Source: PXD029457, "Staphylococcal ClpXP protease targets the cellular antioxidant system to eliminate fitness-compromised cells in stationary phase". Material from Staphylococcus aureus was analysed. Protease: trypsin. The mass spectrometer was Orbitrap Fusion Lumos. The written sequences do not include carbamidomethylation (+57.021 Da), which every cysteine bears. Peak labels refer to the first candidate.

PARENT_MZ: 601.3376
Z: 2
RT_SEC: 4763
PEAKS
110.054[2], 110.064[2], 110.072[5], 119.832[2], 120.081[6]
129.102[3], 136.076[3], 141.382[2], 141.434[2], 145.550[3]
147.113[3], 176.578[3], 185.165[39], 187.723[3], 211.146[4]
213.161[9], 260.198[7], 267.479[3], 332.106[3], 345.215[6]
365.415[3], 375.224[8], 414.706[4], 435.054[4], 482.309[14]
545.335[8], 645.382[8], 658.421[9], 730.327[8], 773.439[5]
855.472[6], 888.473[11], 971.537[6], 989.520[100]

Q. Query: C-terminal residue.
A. K = lysine.

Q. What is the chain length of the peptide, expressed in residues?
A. 11 residues.

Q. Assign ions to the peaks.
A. 147.113 y1 +K, 260.198 y2 +L, 375.224 y3 +D, 545.335 y5 +GL, 658.421 y6 +L, 773.439 y7 +D, 888.473 y8 +D, 989.520 y9 +T, 213.161 b2 +VI, 129.102 y1-H2O, 185.165 a2

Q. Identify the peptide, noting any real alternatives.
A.
#1 VITDDLGLDLK (99%)

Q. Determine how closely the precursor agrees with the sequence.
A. The computed m/z is 601.3374; the error is therefore +0.4 ppm.

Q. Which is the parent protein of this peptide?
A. Chaperonin GroEL (groEL, Q08854), residues 299 to 309; it is shared, with other genes numbering 6.

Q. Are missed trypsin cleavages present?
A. It has none.